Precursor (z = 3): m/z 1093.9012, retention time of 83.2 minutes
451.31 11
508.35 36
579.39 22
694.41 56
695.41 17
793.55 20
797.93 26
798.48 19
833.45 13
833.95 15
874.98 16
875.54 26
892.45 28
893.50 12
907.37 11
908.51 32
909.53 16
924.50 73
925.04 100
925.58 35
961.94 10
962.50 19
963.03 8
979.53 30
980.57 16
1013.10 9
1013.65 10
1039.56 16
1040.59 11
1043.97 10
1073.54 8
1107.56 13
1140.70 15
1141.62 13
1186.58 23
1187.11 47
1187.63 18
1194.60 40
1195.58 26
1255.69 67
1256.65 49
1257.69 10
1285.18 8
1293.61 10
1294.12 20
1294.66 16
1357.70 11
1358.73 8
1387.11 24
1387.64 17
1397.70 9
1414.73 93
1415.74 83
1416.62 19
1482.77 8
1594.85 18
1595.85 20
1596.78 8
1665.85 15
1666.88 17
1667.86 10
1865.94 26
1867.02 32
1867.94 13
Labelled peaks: 451.31 -> y1 +K[+304.2071]; 508.35 -> y2 +G; 579.39 -> y3 +A; 694.41 -> y4 +D; 793.55 -> y5 +V; 908.51 -> y6 +D; 979.53 -> y7 +A; 1107.56 -> y8 +Q; 1194.60 -> y9 +S; 1357.70 -> y10 +Y; 1414.73 -> y11 +G; 1013.10 -> y17 2+; 892.45 -> b6; 1039.56 -> b7 +F; 1140.70 -> b8 +T; 1255.69 -> b9 +D; 1594.85 -> b12 +PEI; 797.93 -> b12 2+; 1665.85 -> b13 +A; 833.45 -> b13 2+; 1865.94 -> b15 +TV; 961.94 -> b16 2+ +G; 1043.97 -> b17 2+ +Y; 1186.58 -> b20 2+ +SQA; 1294.12 -> b22 2+ +DV; 1387.11 -> b24 2+ +DA; 1397.70 -> y11-NH3; 874.98 -> b14-H2O 2+; 924.50 -> b15-H2O 2+; 695.41 -> y4 isotope; 893.50 -> b6 isotope; 909.53 -> y6 isotope; 980.57 -> y7 isotope; 1040.59 -> b7 isotope; 1141.62 -> b8 isotope; 1195.58 -> y9 isotope; 1256.65 -> b9 isotope; 1358.73 -> y10 isotope; 1415.74 -> y11 isotope; 1595.85 -> b12 isotope; 1666.88 -> b13 isotope; 1867.02 -> b15 isotope
Candidates, best first:
- [+304.2071]-TVSSNVFTDPEIATVGYSQADVDAGK[+304.2071] | 0.99
Chemical formula: C131[13C]14H229N31[15N]4O50; Mass error: +0.4 ppm; Species: Streptomyces formicae; Residues the ladder does not order: T1-V6, P10-I12, T14-V15

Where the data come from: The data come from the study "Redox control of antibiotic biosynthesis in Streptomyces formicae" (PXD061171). The sample originates from Streptomyces formicae. Recorded for this sample: material: whole-cell biomass; medium: SFM agar; time: 5 days growth. The protease here was trypsin. Mass spectrometer: Orbitrap Eclipse. Fragmentation method: CID. Fragment tolerance: 0.5 m/z.